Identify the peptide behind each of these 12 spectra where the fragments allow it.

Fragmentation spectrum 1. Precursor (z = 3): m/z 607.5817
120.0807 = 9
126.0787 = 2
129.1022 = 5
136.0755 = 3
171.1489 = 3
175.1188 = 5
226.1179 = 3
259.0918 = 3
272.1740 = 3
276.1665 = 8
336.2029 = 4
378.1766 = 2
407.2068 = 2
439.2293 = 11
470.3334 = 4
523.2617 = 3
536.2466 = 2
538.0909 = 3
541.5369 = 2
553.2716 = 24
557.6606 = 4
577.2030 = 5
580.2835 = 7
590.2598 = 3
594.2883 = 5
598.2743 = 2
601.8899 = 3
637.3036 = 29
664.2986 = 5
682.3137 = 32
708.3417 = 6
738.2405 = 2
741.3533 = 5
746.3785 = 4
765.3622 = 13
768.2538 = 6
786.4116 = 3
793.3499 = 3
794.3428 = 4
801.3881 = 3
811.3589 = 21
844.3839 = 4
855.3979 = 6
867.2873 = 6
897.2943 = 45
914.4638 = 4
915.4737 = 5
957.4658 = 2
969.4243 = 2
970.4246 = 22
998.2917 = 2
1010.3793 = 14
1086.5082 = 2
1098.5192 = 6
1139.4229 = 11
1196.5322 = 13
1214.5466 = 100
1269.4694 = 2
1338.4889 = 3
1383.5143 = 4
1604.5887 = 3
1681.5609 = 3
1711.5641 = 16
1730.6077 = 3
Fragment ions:
* 175.1188 = y1 +R
* 276.1665 = y2 +T
* 439.2293 = y3 +Y
* 553.2716 = y4 +N
* 682.3137 = y5 +E
* 811.3589 = y6 +E
* 541.5369 = y12^3
* 336.2029 = b3 +VVH
* 768.2538 = b6 +SYE(+52.91)
* 897.2943 = b7 +E
* 1010.3793 = b8 +L
* 1139.4229 = b9 +E
* 536.2466 = y4-NH3
* 664.2986 = y5-H2O
* 793.3499 = y6-H2O
* 1604.5887 = y12-H2O
* 171.1489 = a2
* 136.0755 = imm Y
Proposed sequence: VVHSYEELEENYTR plus an iron(III) ion in place of three protons (+52.911 Da), site not determined
How sure: 90%

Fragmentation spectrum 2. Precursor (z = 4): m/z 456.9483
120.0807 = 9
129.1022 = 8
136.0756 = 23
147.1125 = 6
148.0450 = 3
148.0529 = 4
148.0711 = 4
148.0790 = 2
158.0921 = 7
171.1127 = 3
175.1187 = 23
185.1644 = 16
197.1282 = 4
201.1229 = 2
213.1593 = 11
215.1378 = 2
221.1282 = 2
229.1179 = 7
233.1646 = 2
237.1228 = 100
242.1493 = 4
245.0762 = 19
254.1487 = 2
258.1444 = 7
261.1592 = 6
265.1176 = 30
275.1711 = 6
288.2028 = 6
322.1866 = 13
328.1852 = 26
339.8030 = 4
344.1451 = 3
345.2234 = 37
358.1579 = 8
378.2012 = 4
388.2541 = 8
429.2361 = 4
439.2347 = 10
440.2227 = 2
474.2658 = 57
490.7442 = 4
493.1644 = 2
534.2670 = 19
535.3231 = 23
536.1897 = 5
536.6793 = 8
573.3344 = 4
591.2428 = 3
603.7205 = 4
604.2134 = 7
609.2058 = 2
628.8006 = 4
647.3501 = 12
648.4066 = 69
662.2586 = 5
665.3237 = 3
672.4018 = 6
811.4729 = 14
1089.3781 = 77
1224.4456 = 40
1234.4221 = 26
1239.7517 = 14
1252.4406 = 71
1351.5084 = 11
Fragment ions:
* 175.1187 = y1 +R
* 288.2028 = y2 +L
* 345.2234 = y3 +G
* 474.2658 = y4 +E
* 573.3344 = y5 +V
* 1089.3781 = b9
* 1252.4406 = b10 +Y
* 1351.5084 = b11 +V
* 158.0921 = y1-NH3
* 536.1897 = b9-H2O^2
* 536.6793 = b9-NH3^2
* 1234.4221 = b10-H2O
* 1224.4456 = a10
* 136.0756 = imm Y
Proposed sequence: NKDQGTYEDYVEGLR with a calcium ion in place of two protons (+37.947 Da) (unlocalised)
How sure: 90%
Taxon: Mus musculus

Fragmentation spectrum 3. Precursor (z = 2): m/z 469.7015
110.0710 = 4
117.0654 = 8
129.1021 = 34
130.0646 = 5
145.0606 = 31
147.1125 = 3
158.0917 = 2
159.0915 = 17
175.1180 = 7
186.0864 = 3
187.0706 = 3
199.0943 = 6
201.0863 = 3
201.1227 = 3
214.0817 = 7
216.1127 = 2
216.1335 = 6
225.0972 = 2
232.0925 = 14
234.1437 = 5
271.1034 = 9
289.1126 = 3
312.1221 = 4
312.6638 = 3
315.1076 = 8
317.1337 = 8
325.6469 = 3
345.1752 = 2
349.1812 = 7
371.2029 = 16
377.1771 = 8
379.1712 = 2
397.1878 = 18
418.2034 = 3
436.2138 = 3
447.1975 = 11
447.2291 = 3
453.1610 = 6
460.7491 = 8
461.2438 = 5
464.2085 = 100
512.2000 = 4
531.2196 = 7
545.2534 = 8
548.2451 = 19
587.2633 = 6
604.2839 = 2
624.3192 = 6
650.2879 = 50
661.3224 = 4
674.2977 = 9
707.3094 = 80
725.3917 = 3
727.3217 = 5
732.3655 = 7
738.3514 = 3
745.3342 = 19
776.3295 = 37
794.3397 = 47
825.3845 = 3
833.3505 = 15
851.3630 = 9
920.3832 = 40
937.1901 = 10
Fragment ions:
* 175.1180 = y1 +R
* 377.1771 = y3 +S(+27.99)S
* 464.2085 = y4 +S
* 650.2879 = y5 +W
* 325.6469 = y5^2
* 707.3094 = y6 +G
* 794.3397 = y7 +S
* 851.3630 = y8 +G
* 145.0606 = b2 +SG
* 232.0925 = b3 +S
* 289.1126 = b4 +G
* 158.0917 = y1-NH3
* 317.1337 = y5-NH3^2
* 776.3295 = y7-H2O
* 833.3505 = y8-H2O
* 214.0817 = b3-H2O
* 271.1034 = b4-H2O
* 117.0654 = a2
* 159.0915 = imm W
Proposed sequence: SGSGWSS(+27.99)SR
How sure: 30%
Next best: SGSGWSSS(+27.99)R [30%]; SGSGWS(+27.99)SSR [25%]
The doubt is over which residue is modified.
Taxon: Homo sapiens

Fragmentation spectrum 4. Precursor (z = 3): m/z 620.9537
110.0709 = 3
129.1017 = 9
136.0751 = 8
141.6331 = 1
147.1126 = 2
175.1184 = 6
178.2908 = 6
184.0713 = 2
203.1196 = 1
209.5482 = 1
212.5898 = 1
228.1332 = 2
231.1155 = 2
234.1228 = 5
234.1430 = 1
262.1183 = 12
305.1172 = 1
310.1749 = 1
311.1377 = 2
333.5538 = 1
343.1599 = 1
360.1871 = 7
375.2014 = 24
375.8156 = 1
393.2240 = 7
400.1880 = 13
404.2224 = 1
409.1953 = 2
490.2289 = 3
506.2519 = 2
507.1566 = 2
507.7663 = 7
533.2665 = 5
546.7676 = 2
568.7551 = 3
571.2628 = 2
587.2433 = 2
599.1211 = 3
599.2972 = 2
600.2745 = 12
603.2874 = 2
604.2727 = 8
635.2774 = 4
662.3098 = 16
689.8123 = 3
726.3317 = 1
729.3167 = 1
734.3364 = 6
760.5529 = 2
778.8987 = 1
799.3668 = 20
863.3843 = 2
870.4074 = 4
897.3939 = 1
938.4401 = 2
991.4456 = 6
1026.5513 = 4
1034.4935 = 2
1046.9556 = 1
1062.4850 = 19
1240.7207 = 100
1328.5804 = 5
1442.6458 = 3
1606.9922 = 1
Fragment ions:
* 175.1184 = y1 +R
* 404.2224 = y3 +TQ
* 533.2665 = y4 +E
* 662.3098 = y5 +E
* 799.3668 = y6 +H
* 400.1880 = y6^2
* 870.4074 = y7 +A
* 1442.6458 = y12
* 635.2774 = b5
* 863.3843 = b7 +LS(+27.99)
* 991.4456 = b8 +Q
* 1062.4850 = b9 +A
* 600.2745 = b10^2 +H
* 1328.5804 = b11 +E
* 729.3167 = b12^2 +E
* 1034.4935 = a9
* 110.0709 = imm H
Proposed sequence: RFDSELS(+27.99)QAHEETQR
How sure: 85%
Intensity explained: 32% | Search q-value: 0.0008 | Taxon: Mus musculus | Residues the ladder does not order: R1-D3, S4-E5, L6-S7, T13-Q14

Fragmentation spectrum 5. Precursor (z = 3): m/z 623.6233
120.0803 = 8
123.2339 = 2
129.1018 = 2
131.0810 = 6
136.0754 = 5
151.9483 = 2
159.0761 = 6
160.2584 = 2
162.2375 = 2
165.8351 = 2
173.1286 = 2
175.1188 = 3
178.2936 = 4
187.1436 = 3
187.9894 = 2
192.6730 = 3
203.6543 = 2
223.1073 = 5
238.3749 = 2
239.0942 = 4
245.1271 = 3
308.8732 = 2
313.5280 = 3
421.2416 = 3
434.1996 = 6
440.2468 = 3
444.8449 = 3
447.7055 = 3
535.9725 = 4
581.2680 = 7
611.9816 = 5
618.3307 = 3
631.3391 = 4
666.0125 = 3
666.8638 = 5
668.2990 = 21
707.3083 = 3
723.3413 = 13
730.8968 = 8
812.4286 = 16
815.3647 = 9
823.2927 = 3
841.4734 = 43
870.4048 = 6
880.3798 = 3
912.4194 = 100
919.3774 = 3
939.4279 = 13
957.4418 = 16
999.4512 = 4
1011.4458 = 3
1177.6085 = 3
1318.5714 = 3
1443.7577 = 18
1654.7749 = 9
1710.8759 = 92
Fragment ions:
* 175.1188 = y1 +R
* 434.1996 = y4 +S(+27.99)SG
* 581.2680 = y5 +F
* 668.2990 = y6 +S
* 815.3647 = y7 +F
* 912.4194 = y8 +P
* 999.4512 = y9 +S
* 723.3413 = b6
* 870.4048 = b7 +F
* 957.4418 = b8 +S
* 447.7055 = y8-H2O^2
* 939.4279 = b8-H2O
* 245.1271 = PF internal
* 120.0803 = imm F
Proposed sequence: LHTQDQFSPFSFS(+27.99)SGR
How sure: 45%
Next best: LHTQDQFSPFSFSS(+27.99)GR [45%]
The doubt is over which residue is modified.
Taxon: Mus musculus

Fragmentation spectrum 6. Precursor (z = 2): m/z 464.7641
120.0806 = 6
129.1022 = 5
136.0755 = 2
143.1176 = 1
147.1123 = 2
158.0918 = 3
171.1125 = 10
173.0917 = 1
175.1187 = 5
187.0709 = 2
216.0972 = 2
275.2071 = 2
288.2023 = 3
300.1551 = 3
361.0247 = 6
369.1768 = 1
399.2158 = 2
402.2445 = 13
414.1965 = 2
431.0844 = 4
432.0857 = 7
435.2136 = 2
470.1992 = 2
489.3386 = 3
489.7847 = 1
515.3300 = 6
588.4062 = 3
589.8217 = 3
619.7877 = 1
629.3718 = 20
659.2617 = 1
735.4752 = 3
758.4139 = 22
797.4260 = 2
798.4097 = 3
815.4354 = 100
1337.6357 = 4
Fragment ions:
* 175.1187 = y1 +R
* 629.3718 = y5
* 758.4139 = y6 +E
* 815.4354 = y7 +G
* 171.1125 = b2 +LG
* 300.1551 = b3 +E
* 158.0918 = y1-NH3
* 797.4260 = y7-H2O
* 798.4097 = y7-NH3
* 399.2158 = y7-H2O^2
* 143.1176 = a2
* 187.0709 = GE internal
Proposed sequence: LGETQPKR
How sure: 98%
Intensity explained: 67% | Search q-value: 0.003 | Taxon: Mus musculus | Residues the ladder does not order: T4-K7

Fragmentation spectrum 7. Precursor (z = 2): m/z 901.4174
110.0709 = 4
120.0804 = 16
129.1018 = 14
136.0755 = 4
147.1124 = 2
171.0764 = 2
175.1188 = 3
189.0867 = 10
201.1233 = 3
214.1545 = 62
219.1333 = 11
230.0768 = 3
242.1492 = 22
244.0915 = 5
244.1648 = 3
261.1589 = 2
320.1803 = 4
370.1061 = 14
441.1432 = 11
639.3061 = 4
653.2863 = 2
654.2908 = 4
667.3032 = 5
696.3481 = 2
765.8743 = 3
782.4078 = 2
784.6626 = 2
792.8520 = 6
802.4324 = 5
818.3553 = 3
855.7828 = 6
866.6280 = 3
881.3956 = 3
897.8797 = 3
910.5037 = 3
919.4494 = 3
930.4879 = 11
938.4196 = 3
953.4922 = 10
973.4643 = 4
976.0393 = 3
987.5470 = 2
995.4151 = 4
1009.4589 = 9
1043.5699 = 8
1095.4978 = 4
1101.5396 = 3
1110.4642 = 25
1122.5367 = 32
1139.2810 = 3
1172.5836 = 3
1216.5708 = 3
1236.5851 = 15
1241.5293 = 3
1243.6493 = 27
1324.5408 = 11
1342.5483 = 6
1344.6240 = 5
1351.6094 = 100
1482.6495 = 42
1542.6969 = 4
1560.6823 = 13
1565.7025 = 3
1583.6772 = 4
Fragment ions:
* 219.1333 = y2 +SI
* 320.1803 = y3 +T
* 1560.6823 = y14
* 242.1492 = b2 +(+57.02)-AI
* 938.4196 = b8
* 1009.4589 = b9 +A
* 1122.5367 = b10 +L
* 1236.5851 = b11 +N
* 1351.6094 = b12 +D
* 1482.6495 = b13 +M
* 201.1233 = y2-H2O
* 667.3032 = b12-H2O^2
* 214.1545 = a2
* 171.0764 = TS-H2O internal
* 189.0867 = TS internal
* 230.0768 = ND internal
* 110.0709 = imm H
Proposed sequence: (+57.02)-AISDELDHALNDMTSI
How sure: 70%

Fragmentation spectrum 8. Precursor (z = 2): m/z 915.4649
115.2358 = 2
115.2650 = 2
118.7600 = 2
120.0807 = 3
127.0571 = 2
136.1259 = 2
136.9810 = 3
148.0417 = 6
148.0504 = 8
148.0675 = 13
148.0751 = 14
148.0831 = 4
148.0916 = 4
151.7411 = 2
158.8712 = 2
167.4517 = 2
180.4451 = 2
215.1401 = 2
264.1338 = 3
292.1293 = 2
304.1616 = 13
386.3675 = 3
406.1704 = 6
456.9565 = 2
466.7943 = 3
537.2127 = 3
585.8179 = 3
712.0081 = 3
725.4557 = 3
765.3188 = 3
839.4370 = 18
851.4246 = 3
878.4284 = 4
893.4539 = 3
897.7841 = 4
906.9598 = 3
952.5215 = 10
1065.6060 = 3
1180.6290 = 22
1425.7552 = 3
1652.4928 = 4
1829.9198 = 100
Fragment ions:
* 304.1616 = y2 +ER
* 839.4370 = y7
* 952.5215 = y8 +I
* 1065.6060 = y9 +I
* 1180.6290 = y10 +D
* 292.1293 = b2 +(+57.02)-AY
* 406.1704 = b3 +N
* 537.2127 = b4 +M
* 765.3188 = b6 +LD
* 264.1338 = a2
* 906.9598 = parent-NH3^2
* 1829.9198 = parent
Proposed sequence: (+57.02)-AYNMLDIIHAVIDER
How sure: 75%

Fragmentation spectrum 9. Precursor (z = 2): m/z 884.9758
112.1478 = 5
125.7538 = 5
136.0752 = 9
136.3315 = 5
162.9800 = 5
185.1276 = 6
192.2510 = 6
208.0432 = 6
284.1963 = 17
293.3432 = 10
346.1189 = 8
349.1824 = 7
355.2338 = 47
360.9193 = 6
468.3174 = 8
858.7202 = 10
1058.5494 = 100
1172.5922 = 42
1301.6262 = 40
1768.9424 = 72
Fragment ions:
* 349.1824 = y3 +SSR
* 1058.5494 = y10
* 1172.5922 = y11 +N
* 1301.6262 = y12 +E
* 185.1276 = b2 +AI
* 284.1963 = b3 +V
* 355.2338 = b4 +A
* 468.3174 = b5 +I
* 1768.9424 = parent
Proposed sequence: AIVAIENPADVS(+27.99)VISSR
How sure: 30%

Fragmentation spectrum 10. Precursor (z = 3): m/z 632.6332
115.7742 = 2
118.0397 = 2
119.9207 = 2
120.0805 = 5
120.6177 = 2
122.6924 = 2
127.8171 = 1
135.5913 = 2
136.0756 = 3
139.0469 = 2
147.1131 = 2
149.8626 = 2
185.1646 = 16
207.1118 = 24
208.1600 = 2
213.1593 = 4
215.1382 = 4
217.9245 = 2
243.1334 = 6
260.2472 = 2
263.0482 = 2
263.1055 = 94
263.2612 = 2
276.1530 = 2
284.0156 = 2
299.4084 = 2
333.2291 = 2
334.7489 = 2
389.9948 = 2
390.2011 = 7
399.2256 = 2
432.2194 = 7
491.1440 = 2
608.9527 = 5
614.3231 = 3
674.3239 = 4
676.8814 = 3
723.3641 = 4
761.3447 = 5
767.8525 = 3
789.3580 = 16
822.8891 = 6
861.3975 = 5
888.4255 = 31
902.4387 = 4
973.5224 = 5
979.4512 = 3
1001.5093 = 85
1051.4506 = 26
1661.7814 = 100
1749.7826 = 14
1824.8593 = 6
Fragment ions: no ion series assigned
Proposed sequence: no reliable match

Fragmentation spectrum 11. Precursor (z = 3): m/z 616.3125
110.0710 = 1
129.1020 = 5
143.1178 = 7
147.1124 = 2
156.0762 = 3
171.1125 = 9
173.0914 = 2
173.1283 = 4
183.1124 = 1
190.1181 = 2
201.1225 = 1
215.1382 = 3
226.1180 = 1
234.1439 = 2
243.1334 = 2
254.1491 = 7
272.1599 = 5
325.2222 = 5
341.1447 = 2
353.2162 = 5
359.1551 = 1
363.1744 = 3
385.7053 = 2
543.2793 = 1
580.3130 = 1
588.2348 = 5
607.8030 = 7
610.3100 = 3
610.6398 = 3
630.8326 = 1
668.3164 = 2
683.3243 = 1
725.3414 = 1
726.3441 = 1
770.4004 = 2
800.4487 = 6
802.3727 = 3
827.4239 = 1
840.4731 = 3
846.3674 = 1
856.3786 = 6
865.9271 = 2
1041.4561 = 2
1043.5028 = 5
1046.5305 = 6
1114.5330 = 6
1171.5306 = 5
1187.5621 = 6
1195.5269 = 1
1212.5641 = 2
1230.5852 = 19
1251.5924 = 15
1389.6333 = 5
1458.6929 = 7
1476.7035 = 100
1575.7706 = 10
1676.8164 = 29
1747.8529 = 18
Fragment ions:
* 147.1124 = y1 +K
* 234.1439 = y2 +S
* 770.4004 = y8
* 385.7053 = y8^2
* 827.4239 = y9 +G
* 1043.5028 = y11 +TS(+27.99)
* 1114.5330 = y12 +A
* 1251.5924 = y13 +H
* 1476.7035 = y15 +PQ
* 1575.7706 = y16 +V
* 1676.8164 = y17 +T
* 1747.8529 = y18 +A
* 171.1125 = b2 +VA
* 272.1599 = b3 +T
* 129.1020 = y1-H2O
* 1458.6929 = y15-H2O
* 254.1491 = b3-H2O
* 353.2162 = b4-H2O
* 143.1178 = a2
* 610.3100 = parent-H2O^3
* 610.6398 = parent-NH3^3
* 173.0914 = AT internal
* 173.1283 = TV-CO internal
* 183.1124 = TV-H2O internal
* 201.1225 = TV internal
* 226.1180 = PQ internal
* 341.1447 = GPAD internal
* 363.1744 = PQH internal
* 110.0710 = imm H
Proposed sequence: VATVPQHATS(+27.99)GPGPADVSK
How sure: 50%
Next best: VATVPQHAT(+27.99)SGPGPADVSK [40%]
The doubt is over which residue is modified.
Taxon: Mus musculus

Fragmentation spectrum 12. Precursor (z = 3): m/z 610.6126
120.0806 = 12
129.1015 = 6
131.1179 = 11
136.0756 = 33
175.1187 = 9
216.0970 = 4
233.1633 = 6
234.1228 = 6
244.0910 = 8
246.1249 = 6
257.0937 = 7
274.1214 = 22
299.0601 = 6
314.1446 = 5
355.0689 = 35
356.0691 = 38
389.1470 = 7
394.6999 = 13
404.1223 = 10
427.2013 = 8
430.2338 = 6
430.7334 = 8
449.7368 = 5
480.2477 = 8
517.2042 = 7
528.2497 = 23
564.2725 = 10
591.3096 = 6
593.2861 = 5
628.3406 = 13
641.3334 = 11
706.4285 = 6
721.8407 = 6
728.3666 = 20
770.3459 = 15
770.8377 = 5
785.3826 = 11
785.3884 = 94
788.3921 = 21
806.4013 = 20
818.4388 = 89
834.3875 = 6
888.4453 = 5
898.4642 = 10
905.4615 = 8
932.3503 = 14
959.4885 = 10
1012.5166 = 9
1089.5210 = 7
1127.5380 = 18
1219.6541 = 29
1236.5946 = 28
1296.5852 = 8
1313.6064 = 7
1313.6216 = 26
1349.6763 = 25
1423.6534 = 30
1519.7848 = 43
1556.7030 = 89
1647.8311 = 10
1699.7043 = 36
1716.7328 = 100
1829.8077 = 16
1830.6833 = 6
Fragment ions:
* 175.1187 = y1 +R
* 427.2013 = y3 +HS(+27.99)
* 528.2497 = y4 +T
* 641.3334 = y5 +L
* 728.3666 = y6 +S
* 785.3884 = y7 +G
* 898.4642 = y8 +L
* 449.7368 = y8^2
* 1012.5166 = y9 +N
* 1127.5380 = y10 +D
* 564.2725 = y10^2
* 1313.6216 = y11 +W
* 1556.7030 = y13 +DQ
* 1716.7328 = y14 +C(+57.02)
* 274.1214 = b2 +IC(+57.02)
* 389.1470 = b3 +D
* 517.2042 = b4 +Q
* 932.3503 = b7 +WDN
* 770.8377 = b13^2
* 1296.5852 = y11-NH3
* 1423.6534 = y12-H2O
* 770.3459 = y13-NH3^2
* 1699.7043 = y14-NH3
* 246.1249 = a2
* 1829.8077 = parent
* 216.0970 = DQ-CO internal
* 244.0910 = DQ internal
* 404.1223 = C(+57.02)DQ internal
Proposed sequence: IC(+57.02)DQWDNLGSLTHS(+27.99)R
How sure: 85%
Intensity explained: 53% | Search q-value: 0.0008 | Taxon: Mus musculus | Residues the ladder does not order: none

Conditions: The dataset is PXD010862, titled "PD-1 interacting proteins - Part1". The specimen is from Mus musculus. Short-term expanded CD4+ T cells were lysed in n-dodecyl-β-maltoside buffer. Affinity purification was on Strep-Tactin beads with D-biotin elution, then tryptic digestion. Analysis was on an Orbitrap Fusion Lumos using DDA HCD for the spectral library and SWATH-MS for quantification. The peptides result from digestion with trypsin. Measured on Orbitrap Fusion Lumos. Fragment peaks have been charge-reduced to 1+ wherever their charge could be determined.